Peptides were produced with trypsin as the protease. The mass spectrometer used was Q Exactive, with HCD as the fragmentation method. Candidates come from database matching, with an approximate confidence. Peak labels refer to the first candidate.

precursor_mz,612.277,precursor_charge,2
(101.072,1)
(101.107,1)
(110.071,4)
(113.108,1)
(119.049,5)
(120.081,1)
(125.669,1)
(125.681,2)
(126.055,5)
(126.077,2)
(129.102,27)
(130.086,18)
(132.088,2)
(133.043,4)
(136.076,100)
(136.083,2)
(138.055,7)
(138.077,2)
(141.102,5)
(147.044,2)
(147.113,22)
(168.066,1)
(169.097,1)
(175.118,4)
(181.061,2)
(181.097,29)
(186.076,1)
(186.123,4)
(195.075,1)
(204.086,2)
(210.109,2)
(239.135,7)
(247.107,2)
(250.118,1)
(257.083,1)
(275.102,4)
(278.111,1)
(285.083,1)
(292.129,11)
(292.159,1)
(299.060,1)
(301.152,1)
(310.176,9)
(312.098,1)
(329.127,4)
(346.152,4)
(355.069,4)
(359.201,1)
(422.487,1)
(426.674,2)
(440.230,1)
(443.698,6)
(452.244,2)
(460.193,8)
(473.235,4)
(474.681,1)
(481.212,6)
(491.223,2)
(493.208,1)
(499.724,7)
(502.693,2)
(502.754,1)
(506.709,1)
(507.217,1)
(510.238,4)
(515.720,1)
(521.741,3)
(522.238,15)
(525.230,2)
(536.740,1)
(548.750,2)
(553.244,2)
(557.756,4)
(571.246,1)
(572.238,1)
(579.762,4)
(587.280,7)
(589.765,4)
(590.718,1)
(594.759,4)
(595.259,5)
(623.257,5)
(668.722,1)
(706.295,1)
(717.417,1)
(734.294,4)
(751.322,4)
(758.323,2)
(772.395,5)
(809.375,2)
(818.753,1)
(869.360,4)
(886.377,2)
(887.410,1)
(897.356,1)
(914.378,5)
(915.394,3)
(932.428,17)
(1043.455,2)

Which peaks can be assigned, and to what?
147.113: y1 +K
310.176: y2 +Y
473.235: y3 +Y
587.280: y4 +N
772.395: y5 +K[Carbamidomethyl]
932.428: y6 +C[Carbamidomethyl]
292.129: b2 +YQ
751.322: b5 +C[Carbamidomethyl]K[Carbamidomethyl]N
914.378: b6 +Y
129.102: y1-H2O
130.086: y1-NH3
915.394: y6-NH3
1043.455: y7-NH3
522.238: y7-NH3 2+
275.102: b2-NH3
734.294: b5-NH3
897.356: b6-NH3
250.118: internal-NY-CO
278.111: internal-NY
346.152: internal-C[Carbamidomethyl]K[Carbamidomethyl]
460.193: internal-C[Carbamidomethyl]K[Carbamidomethyl]N
623.257: internal-C[Carbamidomethyl]K[Carbamidomethyl]NY
101.072: immonium Q
101.107: immonium K
133.043: immonium C(cam)
136.076: immonium Y

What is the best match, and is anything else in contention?
YQC[Carbamidomethyl]K[Carbamidomethyl]NYYK
Match probability: 90%

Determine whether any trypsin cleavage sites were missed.
No missed sites.

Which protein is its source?
Haptoglobin (HP, P00738, Homo sapiens), residues 50 to 57.

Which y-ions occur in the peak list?
y1, y2, y3, y4, y5 and y6.